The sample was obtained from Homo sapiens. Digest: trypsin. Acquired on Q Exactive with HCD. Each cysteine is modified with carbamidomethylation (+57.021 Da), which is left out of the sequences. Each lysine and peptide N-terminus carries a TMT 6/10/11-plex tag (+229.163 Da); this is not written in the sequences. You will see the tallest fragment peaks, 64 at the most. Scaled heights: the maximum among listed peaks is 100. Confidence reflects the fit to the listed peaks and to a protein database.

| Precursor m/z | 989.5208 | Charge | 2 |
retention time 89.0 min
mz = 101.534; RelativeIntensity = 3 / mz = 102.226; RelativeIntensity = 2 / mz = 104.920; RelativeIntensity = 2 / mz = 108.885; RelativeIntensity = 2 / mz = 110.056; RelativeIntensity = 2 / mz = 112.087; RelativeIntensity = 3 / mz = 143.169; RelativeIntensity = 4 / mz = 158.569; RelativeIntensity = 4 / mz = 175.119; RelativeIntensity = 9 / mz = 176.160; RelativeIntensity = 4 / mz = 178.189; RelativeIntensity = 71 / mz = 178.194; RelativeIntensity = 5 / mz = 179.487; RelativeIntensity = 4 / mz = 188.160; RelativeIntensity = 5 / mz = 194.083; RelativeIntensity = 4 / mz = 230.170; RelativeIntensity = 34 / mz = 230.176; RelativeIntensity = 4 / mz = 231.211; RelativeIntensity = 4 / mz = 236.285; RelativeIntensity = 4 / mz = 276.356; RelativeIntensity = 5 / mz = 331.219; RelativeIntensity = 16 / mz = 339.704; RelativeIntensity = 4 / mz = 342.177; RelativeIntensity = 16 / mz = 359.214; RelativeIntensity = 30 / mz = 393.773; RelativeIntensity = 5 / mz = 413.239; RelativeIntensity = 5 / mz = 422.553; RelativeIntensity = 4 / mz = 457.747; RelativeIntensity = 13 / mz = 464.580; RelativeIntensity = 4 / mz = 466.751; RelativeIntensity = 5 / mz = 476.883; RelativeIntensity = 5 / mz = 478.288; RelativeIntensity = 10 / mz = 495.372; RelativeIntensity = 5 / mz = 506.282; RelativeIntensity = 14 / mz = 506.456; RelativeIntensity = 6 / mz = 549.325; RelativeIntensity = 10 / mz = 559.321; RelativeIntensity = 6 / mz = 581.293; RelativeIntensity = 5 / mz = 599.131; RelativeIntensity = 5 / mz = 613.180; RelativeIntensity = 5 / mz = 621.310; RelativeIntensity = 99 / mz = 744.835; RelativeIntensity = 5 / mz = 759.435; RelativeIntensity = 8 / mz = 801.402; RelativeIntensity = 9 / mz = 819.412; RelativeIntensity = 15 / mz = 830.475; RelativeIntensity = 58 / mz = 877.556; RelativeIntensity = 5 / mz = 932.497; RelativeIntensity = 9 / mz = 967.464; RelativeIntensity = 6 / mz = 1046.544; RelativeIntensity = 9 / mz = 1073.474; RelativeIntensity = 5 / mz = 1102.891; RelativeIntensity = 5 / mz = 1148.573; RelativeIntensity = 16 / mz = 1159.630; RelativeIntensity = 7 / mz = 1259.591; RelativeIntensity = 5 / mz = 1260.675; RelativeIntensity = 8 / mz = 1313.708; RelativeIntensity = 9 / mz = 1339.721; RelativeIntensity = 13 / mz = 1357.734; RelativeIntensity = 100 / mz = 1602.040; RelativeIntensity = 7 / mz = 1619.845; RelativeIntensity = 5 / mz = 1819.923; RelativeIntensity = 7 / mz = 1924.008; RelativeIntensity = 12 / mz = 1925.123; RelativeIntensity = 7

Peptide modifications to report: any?
No.

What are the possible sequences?
EFDPTITDASLSLPSR, confident, 99%

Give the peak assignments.
- 112.09: R-NH3 immonium
- 175.12: y1
- 230.17: cleaved tag
- 331.22: a1
- 342.18: y3-NH3
- 359.21: b1
- 413.24: int PTIT
- 478.29: a2
- 506.28: b2
- 559.32: y5
- 621.31: b3
- 759.44: y7
- 801.40: b5-H2O
- 819.41: b5
- 830.48: y8
- 932.50: b6
- 1046.54: y10
- 1148.57: b8
- 1159.63: y11
- 1260.68: y12
- 1339.72: y13-H2O
- 1357.73: y13
- 1619.85: b13

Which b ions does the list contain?
b1, b2, b3, b5, b6, b8 and b13.